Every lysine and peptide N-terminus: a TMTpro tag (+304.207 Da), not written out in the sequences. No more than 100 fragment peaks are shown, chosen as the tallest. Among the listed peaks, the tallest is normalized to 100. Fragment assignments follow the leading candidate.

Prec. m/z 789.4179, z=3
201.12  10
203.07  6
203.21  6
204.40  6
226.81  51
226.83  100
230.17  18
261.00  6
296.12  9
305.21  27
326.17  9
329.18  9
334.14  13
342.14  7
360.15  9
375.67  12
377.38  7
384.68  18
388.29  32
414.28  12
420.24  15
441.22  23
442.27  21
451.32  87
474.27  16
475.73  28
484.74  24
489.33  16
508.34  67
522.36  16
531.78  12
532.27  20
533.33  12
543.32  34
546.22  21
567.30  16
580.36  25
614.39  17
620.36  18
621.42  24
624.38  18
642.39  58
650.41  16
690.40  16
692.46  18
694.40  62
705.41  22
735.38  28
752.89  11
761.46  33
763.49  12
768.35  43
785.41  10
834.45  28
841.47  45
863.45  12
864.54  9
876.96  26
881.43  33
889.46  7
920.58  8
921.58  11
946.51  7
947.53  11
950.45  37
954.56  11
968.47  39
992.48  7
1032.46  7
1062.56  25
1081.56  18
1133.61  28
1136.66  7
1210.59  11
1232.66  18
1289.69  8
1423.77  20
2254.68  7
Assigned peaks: 451.32 y1, 580.36 y2, 694.40 y3, 841.47 y4, 954.56 y5, 768.35 b4, 881.43 b5, 968.47 b6, 1081.56 b7, 1210.59 b8, 950.45 b6-18, 305.21 intact tag
Peptide candidates: {"NM[Oxidation]SDLSLETTLFNEK": "99%"}
Theoretical neutral mass: 2365.2332 Da
Matched intensity: 26%
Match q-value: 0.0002
Observed mass: 2365.232 Da
Likely also present: AITDELDAVGNTTAAIGK/3 at m/z 790.11, with 489.33 b2, 508.34 y2, 621.42 y3, 692.46 y4, 705.41 b4, 763.49 y5, 834.45 b5, 864.54 y6, 947.53 b6, 1062.56 b7, 1133.61 b8, 1136.66 y9, 1289.69 b10

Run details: Protein cleavage by trypsin. MS used: Orbitrap Fusion Lumos.